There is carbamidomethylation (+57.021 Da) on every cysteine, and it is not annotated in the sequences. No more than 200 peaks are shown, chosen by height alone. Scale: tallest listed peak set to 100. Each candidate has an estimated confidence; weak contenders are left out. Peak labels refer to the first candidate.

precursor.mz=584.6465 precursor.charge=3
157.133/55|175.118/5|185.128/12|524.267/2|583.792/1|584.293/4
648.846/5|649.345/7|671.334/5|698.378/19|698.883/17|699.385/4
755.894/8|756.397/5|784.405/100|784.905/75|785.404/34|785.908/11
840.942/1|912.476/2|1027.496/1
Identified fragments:
157.13	a2
175.12	y1
185.13	b2
524.27	y4
648.85	y10++
649.35	y10++ M+1
671.33	y5
698.38	y11++
698.88	y11++ M+1
699.39	y11++ M+2
755.89	y12++
756.40	y12++ M+1
784.41	y6
785.40	y6 M+1
840.94	y14++
912.48	y7
1027.50	y8
Peptide matches:
1. AIGDVLRDQLFFMAR, probability 99%
Modified residues: none
Calculated monoisotopic mass: 1750.9189 Da
Bonds covered: 11 of 14
Neutral mass: 1750.918 Da
Order not fixed by the main ion series: L6-R7, F12-A14

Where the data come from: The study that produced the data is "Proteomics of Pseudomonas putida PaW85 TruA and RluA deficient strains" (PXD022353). The biological material was derived from Pseudomonas putida KT2440. The sample: strain: PaW85 (KT2440 isogenic); material: whole cells; genotype: truA deletion; medium: M9 glucose + casamino acids; time: mid-log phase. Enzymatic digestion was performed using trypsin. What were the spectra measured on? LTQ Orbitrap XL.